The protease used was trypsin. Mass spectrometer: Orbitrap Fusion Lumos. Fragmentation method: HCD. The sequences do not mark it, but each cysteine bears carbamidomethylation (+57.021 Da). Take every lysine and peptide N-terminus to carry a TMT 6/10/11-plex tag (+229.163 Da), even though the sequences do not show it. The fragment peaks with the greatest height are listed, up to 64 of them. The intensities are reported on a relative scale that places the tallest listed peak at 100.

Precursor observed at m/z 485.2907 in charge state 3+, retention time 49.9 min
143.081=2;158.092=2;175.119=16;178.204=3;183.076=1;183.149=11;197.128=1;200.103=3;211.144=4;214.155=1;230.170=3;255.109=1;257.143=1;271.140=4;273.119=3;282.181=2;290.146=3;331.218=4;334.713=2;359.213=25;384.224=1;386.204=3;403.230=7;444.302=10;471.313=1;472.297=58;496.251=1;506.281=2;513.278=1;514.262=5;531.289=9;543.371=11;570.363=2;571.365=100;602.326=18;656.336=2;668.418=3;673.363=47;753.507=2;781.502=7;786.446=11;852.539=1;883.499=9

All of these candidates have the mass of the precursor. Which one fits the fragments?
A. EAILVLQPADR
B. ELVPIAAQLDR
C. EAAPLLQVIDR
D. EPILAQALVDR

Choice B, ELVPIAAQLDR.

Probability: 0.99
Ion assignments: 143.081 internal AA, 158.092 y1-NH3, 175.119 y1, 183.149 internal PI-CO, 197.128 internal VP, 200.103 internal AQ, 211.144 internal PI, 230.170 cleaved tag, 257.143 y4-H2O^2, 271.140 internal AAQ, 273.119 y2-NH3, 282.181 internal PIA, 290.146 y2, 331.218 a1, 359.213 b1, 384.224 internal IAAQ, 386.204 y3-NH3, 403.230 y3, 444.302 a2, 472.297 b2, 513.278 y4-H2O, 514.262 y4-NH3, 531.289 y4, 543.371 a3, 571.365 b3, 602.326 y5, 656.336 y6-NH3, 668.418 b4, 673.363 y6, 753.507 a5, 781.502 b5, 786.446 y7, 852.539 b6, 883.499 y8